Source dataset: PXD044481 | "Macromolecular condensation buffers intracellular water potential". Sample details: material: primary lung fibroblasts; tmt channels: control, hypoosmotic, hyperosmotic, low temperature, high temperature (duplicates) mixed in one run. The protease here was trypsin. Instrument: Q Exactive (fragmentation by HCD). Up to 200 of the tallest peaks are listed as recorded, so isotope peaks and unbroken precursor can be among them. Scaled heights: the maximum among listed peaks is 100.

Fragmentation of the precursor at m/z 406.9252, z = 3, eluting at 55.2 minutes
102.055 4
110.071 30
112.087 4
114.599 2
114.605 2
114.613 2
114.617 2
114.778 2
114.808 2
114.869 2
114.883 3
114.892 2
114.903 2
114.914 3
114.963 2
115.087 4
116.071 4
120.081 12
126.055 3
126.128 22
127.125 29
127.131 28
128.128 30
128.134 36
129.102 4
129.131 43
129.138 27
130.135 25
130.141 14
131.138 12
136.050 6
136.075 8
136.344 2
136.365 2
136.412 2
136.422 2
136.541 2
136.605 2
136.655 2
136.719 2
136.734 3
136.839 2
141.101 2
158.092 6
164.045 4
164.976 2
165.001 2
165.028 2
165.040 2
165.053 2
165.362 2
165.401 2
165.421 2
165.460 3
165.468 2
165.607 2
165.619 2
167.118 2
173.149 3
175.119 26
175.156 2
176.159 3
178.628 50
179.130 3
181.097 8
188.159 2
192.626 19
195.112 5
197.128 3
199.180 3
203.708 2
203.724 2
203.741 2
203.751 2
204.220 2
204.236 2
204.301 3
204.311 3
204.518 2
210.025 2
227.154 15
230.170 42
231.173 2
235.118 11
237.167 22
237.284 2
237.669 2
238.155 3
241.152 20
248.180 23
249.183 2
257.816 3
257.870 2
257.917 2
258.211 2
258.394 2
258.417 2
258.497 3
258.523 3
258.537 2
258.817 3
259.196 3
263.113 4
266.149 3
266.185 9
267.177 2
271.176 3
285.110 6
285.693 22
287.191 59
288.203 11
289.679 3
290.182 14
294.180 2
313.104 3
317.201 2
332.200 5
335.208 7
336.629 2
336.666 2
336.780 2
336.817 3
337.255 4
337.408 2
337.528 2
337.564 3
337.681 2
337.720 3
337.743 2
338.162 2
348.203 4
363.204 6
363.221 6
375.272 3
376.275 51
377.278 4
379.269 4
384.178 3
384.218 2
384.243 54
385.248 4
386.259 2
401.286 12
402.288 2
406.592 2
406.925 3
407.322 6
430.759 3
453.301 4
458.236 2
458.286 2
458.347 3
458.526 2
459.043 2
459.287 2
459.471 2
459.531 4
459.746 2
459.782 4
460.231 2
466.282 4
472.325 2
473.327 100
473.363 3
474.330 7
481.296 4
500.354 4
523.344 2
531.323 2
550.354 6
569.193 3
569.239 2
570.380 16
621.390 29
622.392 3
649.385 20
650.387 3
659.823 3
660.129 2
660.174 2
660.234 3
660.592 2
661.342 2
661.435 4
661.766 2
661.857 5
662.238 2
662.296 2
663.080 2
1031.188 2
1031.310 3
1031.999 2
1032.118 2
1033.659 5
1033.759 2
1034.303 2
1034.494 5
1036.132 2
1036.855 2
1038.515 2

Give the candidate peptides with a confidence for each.
(tmt)-GPPPAPPK(tmt)
Confidence: confident

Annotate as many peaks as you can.
tag reporter (126.128) | tag reporter (127.125) | tag reporter (127.131) | tag reporter (128.128) | tag reporter (128.134) | tag reporter (129.131) | tag reporter (129.138) | tag reporter (130.135) | tag reporter (130.141) | tag reporter (131.138) | tag ion (230.170) | tag ion 13C (231.173) | y2++ (237.167) | y2++ 13C (237.669) | a1 (259.196) | int(PPA) (266.149) | y3++ (285.693) | b1 (287.191) | int(PPPA) (363.204) | y1 (376.275) | y1 13C (377.278) | b2 (384.243) | b2 13C (385.248) | prec+++ (406.925) | a3 (453.301) | y2 (473.327) | y2 13C (474.330) | b3 (481.296) | y3 (570.380) | a5 (621.390) | a5 13C (622.392) | b5 (649.385) | b5 13C (650.387)